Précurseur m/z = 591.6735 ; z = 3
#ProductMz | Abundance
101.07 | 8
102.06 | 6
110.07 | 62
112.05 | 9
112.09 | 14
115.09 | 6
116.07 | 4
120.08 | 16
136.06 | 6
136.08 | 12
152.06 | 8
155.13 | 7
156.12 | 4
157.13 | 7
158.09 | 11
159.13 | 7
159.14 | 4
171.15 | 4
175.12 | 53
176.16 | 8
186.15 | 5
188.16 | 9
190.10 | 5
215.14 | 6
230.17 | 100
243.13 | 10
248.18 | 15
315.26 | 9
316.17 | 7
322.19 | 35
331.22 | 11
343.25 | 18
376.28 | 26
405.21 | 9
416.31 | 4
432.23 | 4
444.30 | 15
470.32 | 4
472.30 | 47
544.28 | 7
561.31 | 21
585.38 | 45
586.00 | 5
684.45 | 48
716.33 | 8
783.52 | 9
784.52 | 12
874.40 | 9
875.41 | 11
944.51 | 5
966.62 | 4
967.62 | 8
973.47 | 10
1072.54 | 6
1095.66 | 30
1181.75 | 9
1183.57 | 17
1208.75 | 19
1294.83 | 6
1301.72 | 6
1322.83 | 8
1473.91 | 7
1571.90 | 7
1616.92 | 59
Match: (tmt)-IEIVVVGTGDRTER - 99%
Mods: a TMT 6/10/11-plex tag on the N-terminus
Calculated monoisotopic mass: 1771.9995 Da
Intensity explained: 47%
Backbone bonds with an ion: 8 of 13
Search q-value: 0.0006
Source protein: NADH dehydrogenase [ubiquinone] 1 alpha subcomplex assembly factor 3 (NDUFAF3, Q9BU61)
Residues: 112-125
Precursor neutral mass: 1771.999 Da
Peak identities:
102.06 → Imm-E
112.09 → Imm-R-NH3
158.09 → y1-NH3
175.12 → y1
230.17 → intact tag
315.26 → a1
343.25 → b1
405.21 → y3
444.30 → a2
472.30 → b2
544.28 → y4-NH3
561.31 → y4
585.38 → b3
586.00 → parent-NH3(3+)
684.45 → b4
716.33 → y6-NH3
783.52 → b5
874.40 → y8-NH3
973.47 → y9-NH3
1072.54 → y10-NH3
1301.72 → y12

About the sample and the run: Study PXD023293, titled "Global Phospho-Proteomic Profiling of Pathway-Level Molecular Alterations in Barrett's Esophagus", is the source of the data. In terms of species, the sample is from Homo sapiens. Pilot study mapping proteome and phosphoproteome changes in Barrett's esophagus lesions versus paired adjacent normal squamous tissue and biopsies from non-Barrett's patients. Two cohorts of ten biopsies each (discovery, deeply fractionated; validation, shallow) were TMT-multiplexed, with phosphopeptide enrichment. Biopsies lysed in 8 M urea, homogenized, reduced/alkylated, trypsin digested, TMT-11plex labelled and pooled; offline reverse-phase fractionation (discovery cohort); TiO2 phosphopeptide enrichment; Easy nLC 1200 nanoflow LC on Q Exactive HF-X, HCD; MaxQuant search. Digestion was done with trypsin. The spectra were recorded on Q Exactive HF-X. Fragment peaks have been charge-reduced to 1+ wherever their charge could be determined.